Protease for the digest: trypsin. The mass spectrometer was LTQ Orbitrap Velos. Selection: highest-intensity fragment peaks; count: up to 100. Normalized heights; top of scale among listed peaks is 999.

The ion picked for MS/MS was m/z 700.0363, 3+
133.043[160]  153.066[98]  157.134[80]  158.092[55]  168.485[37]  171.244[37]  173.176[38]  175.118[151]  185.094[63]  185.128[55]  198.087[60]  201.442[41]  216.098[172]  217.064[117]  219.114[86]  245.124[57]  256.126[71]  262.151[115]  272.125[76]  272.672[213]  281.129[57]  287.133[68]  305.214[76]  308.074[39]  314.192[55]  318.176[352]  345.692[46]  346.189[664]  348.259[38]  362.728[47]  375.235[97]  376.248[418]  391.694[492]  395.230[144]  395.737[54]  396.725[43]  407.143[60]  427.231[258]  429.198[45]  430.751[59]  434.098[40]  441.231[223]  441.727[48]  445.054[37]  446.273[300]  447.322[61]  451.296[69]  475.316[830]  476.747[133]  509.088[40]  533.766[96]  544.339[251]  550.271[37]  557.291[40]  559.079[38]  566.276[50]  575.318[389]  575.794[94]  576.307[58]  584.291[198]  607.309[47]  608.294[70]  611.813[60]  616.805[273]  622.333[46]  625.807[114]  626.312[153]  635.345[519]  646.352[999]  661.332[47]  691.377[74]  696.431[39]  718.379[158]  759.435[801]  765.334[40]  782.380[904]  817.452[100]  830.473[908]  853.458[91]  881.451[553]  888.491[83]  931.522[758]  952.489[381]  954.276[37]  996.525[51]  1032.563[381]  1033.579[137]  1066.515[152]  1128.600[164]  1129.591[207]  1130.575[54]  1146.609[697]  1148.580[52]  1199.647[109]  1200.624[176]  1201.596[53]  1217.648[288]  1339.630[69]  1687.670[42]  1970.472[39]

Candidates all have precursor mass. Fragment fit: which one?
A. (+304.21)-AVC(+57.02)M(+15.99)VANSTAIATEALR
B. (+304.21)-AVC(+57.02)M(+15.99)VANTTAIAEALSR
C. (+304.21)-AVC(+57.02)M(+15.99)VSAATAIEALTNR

Which one? B, (+304.21)-AVC(+57.02)M(+15.99)VANTTAIAEALSR.

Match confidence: 99%
Fragment annotation: imm. C(cam) = 133.043, internal AI-CO = 157.134, y1-NH3 = 158.092, y1 = 175.118, internal AI = 185.128, internal NT-H2O = 198.087, internal NT = 216.098, y2-NH3 = 245.124, y2 = 262.151, internal AEA = 272.125, internal ANT = 287.133, intact tag = 305.214, internal C(+57.02)M(+15.99) = 308.074, a1 = 348.259, y3 = 375.235, b1 = 376.248, internal VC(+57.02)M(+15.99) = 407.143, y4 = 446.273, a2 = 447.322, b2 = 475.316, y5 = 575.318, b3 = 635.345, y6 = 646.352, y7 = 759.435, b4 = 782.380, b5-CH4SO = 817.452, y8 = 830.473, a5 = 853.458, b5 = 881.451, b6-CH4SO = 888.491, y9 = 931.522, b6 = 952.489, y10 = 1032.563, b7 = 1066.515, y11-H2O = 1128.600, y11-NH3 = 1129.591, y11 = 1146.609, y12-H2O = 1199.647, y12-NH3 = 1200.624, y12 = 1217.648